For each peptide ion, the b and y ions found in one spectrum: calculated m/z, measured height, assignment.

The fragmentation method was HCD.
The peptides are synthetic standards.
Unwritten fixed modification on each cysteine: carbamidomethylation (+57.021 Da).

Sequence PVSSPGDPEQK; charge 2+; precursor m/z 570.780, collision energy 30
147.113=47 <y(1)>,
197.128=471 <b(2)>,
275.171=84 <y(2)>,
284.160=172 <b(3)>,
371.193=119 <b(4)>,
385.688=53 <y(7)++>,
404.214=7 <y(3)>,
429.204=9 <y(8)++>,
468.245=6 <b(5)>,
501.267=748 <y(4)>,
616.294=19 <y(5)>,
640.294=185 <b(7)>,
673.315=35 <y(6)>,
770.368=581 <y(7)>,
857.400=180 <y(8)>,
866.389=39 <b(9)>,
944.432=1000 <y(9)>,
994.448=9 <b(10)>,
1043.500=154 <y(10)>

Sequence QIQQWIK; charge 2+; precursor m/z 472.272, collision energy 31
147.113=1000 <y(1)>,
242.150=130 <b(2)>,
260.197=443 <y(2)>,
351.700=54 <y(5)++>,
370.208=113 <b(3)>,
408.242=17 <y(6)++>,
446.276=425 <y(3)>,
498.267=15 <b(4)>,
574.335=352 <y(4)>,
702.393=632 <y(5)>,
797.430=31 <b(6)>,
815.477=101 <y(6)>

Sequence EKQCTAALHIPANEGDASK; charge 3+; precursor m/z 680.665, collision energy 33
147.113=39 <y(1)>,
234.145=51 <y(2)>,
258.145=28 <b(2)>,
305.182=68 <y(3)>,
386.203=52 <b(3)>,
420.209=22 <y(4)>,
444.707=127 <y(9)++>,
451.724=4 <b(8)++>,
477.230=83 <y(5)>,
501.249=14 <y(10)++>,
520.253=238 <b(9)++>,
569.778=14 <y(11)++>,
576.795=26 <b(10)++>,
606.273=43 <y(6)>,
626.320=16 <y(12)++>,
647.282=6 <b(5)>,
660.840=4 <b(12)++>,
661.839=10 <y(13)++>,
718.319=9 <b(6)>,
720.316=85 <y(7)>,
747.881=18 <y(15)++>,
789.356=34 <b(7)>,
791.353=82 <y(8)>,
827.896=41 <y(16)++>,
868.407=19 <b(16)++>,
888.406=1000 <y(9)>,
891.926=34 <y(17)++>,
902.440=172 <b(8)>,
947.442=4 <b(18)++>,
1001.490=93 <y(10)>,
1039.499=55 <b(9)>,
1138.549=32 <y(11)>,
1152.583=24 <b(10)>,
1251.633=7 <y(12)>,
1322.670=5 <y(13)>

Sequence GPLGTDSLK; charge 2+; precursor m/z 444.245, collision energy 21
147.113=282 <y(1)>,
155.081=579 <b(2)>,
260.197=59 <y(2)>,
268.166=302 <b(3)>,
347.229=98 <y(3)>,
367.208=71 <y(7)++>,
415.735=357 <y(8)++>,
426.235=95 <b(5)>,
462.256=57 <y(4)>,
563.304=135 <y(5)>,
620.325=1000 <y(6)>,
733.409=646 <y(7)>

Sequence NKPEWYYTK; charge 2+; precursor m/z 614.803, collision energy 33
147.113=75 <y(1)>,
243.145=131 <b(2)>,
248.160=92 <y(2)>,
340.198=6 <b(3)>,
411.224=90 <y(3)>,
469.241=8 <b(4)>,
491.227=4 <b(7)++>,
493.735=113 <y(7)++>,
557.782=54 <y(8)++>,
574.287=83 <y(4)>,
655.320=9 <b(5)>,
760.366=120 <y(5)>,
818.383=14 <b(6)>,
889.409=55 <y(6)>,
981.446=13 <b(7)>,
986.462=1000 <y(7)>,
1082.494=6 <b(8)>

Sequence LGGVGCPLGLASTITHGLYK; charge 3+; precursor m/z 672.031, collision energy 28
147.113=29 <y(1)>,
171.113=127 <b(2)>,
228.134=344 <b(3)>,
310.176=51 <y(2)>,
327.203=147 <b(4)>,
384.224=27 <b(5)>,
480.282=73 <y(4)>,
510.280=47 <y(9)++>,
544.255=72 <b(6)>,
545.798=27 <y(10)++>,
617.341=42 <y(5)>,
630.851=73 <y(12)++>,
641.308=34 <b(7)>,
687.393=34 <y(13)++>,
718.388=107 <y(6)>,
735.919=824 <y(14)++>,
811.413=67 <b(9)>,
815.935=229 <y(15)++>,
831.472=65 <y(7)>,
844.445=1000 <y(16)++>,
893.980=86 <y(17)++>,
922.490=172 <y(18)++>,
924.497=36 <b(10)>,
932.520=45 <y(8)>,
951.001=386 <y(19)++>,
995.534=21 <b(11)>,
1019.552=121 <y(9)>,
1090.589=128 <y(10)>,
1203.673=28 <y(11)>,
1260.695=64 <y(12)>,
1470.832=47 <y(14)>

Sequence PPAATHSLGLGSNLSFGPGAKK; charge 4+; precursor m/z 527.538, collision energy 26
147.113=141 <y(1)>,
250.663=77 <y(5)++>,
279.174=109 <y(6)++>,
288.150=110 <b(6)++>,
331.666=168 <b(7)++>,
352.708=162 <y(7)++>,
388.208=90 <b(8)++>,
388.212=90 <y(12)+++>,
396.224=192 <y(8)++>,
416.719=72 <b(9)++>,
452.766=57 <y(9)++>,
473.261=85 <b(10)++>,
500.319=205 <y(5)>,
501.772=150 <b(11)++>,
545.288=200 <b(12)++>,
557.341=469 <y(6)>,
575.294=71 <b(6)>,
581.814=116 <y(12)++>,
602.309=1000 <b(13)++>,
638.356=117 <y(13)++>,
654.346=95 <b(21)+++>,
658.852=240 <b(14)++>,
666.867=282 <y(14)++>,
670.697=298 <y(21)+++>,
702.367=127 <b(15)++>,
704.409=459 <y(7)>,
723.409=158 <y(15)++>,
766.925=86 <y(16)++>,
791.441=389 <y(8)>

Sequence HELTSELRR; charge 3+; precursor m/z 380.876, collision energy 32
166.114=12 <y(2)++>,
175.119=470 <y(1)>,
222.656=694 <y(3)++>,
241.124=6 <b(4)++>,
267.109=383 <b(2)>,
287.177=20 <y(4)++>,
330.693=79 <y(5)++>,
331.220=15 <y(2)>,
380.193=87 <b(3)>,
381.217=678 <y(6)++>,
437.759=729 <y(7)++>,
444.304=58 <y(3)>,
481.241=26 <b(4)>,
483.754=13 <b(8)++>,
502.280=1000 <y(8)++>,
568.273=18 <b(5)>,
573.347=19 <y(4)>,
660.379=58 <y(5)>,
697.315=18 <b(6)>,
761.426=68 <y(6)>